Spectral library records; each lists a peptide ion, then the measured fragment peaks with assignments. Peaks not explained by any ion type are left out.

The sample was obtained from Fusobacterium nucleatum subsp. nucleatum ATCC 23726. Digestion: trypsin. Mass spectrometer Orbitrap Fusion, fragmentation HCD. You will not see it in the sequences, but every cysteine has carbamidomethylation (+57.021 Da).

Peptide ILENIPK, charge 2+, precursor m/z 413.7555
	(102.055, 10) = imm. E
	(129.102, 22) = y(1)-H2O
	(130.086, 7) = y(1)-NH3
	(147.113, 18) = y(1)
	(199.181, 31) = a(2)
	(226.155, 17) = y(2)-H2O
	(227.176, 6) = b(2)
	(244.166, 100) = y(2)
	(339.166, 3) = int. LEN-H2O
	(357.177, 42) = int. LEN
	(357.250, 5) = y(3)
	(471.293, 3) = y(4)
	(582.323, 4) = y(5)-H2O
	(600.335, 9) = y(5)
	(713.419, 8) = y(6)
Match confidence: confident, 99%

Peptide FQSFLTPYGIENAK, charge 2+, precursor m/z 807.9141
	(136.076, 34) = imm. Y
	(147.113, 22) = y(1)
	(187.144, 13) = int. LT-CO
	(207.113, 17) = int. SF-CO
	(215.139, 20) = int. LT
	(235.108, 19) = int. SF
	(259.108, 27) = b(2)-NH3
	(276.135, 58) = b(2)
	(318.146, 25) = int. PYG
	(332.194, 24) = y(3)
	(345.157, 34) = b(3)-H2O
	(363.167, 29) = b(3)
	(431.230, 20) = int. PYGI
	(461.237, 29) = y(4)
	(560.275, 16) = int. PYGIE
	(631.342, 26) = y(6)
	(706.357, 30) = b(6)-H2O
	(874.435, 13) = y(8)-NH3
	(891.459, 100) = y(8)
	(992.506, 36) = y(9)
	(1105.591, 14) = y(10)
	(1339.691, 16) = y(12)
Match confidence: confident, 99%

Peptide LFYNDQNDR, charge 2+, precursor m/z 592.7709
	(120.081, 100) = imm. F
	(136.076, 46) = imm. Y
	(158.093, 7) = y(1)-NH3
	(175.119, 42) = y(1)
	(233.165, 66) = a(2)
	(261.160, 19) = b(2)
	(393.143, 5) = int. YND
	(404.190, 7) = y(3)
	(514.239, 5) = y(4)-H2O
	(515.222, 8) = y(4)-NH3
	(532.248, 33) = y(4)
	(647.276, 21) = y(5)
	(744.292, 12) = y(6)-NH3
	(761.318, 42) = y(6)
	(907.357, 8) = y(7)-NH3
	(924.382, 74) = y(7)
	(1071.449, 17) = y(8)
Match confidence: confident, 99%